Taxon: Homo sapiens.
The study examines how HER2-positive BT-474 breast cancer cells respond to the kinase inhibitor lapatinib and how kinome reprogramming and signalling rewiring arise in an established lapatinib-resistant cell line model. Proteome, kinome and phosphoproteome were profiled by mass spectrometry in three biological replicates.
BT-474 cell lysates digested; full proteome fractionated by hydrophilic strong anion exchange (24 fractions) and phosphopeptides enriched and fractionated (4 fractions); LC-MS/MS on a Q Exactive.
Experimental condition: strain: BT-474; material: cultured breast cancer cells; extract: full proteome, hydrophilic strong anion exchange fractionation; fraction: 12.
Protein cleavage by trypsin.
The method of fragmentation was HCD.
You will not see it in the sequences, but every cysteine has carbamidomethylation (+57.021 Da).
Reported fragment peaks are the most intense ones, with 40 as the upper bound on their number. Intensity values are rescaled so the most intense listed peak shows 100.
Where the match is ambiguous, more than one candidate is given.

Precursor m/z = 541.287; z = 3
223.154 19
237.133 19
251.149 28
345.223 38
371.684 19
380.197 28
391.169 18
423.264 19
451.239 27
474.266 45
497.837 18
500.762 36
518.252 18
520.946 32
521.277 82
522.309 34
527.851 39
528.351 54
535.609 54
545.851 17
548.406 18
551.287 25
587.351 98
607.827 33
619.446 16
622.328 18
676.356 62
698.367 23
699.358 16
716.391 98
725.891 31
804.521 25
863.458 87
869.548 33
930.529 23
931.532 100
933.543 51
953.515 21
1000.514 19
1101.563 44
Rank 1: (carb)-QVHLTHFELEGLR [firm, 99%]
Modified residues: carbamylation on the N-terminus; Cleavages seen: 10 of 12; Protein: Lysine-specific demethylase 2A (KDM2A, Q9Y2K7); Protein positions: 450-462; Protein's organism: Homo sapiens; Order not shown by the fragments: G11-R13
Peak assignments: y6 (716.391); y5 (587.351); y7 (863.458); b4 (521.277); y11 2+ (676.356); precursor-NH3 3+ (535.609); y4 (474.266); y9 (1101.563); y3 (345.223); y8 2+ (500.762); y10 2+ (607.827); y12 2+ (725.891); int. HL (251.149); b6 2+ (380.197); y11 3+ (451.239); y9 2+ (551.287); int. VH (237.133); int. HL-CO (223.154); b6-NH3 2+ (371.684); y8 (1000.514); b3-NH3 (391.169); b5 (622.328); b8 2+ (518.252); y6-NH3 (699.358)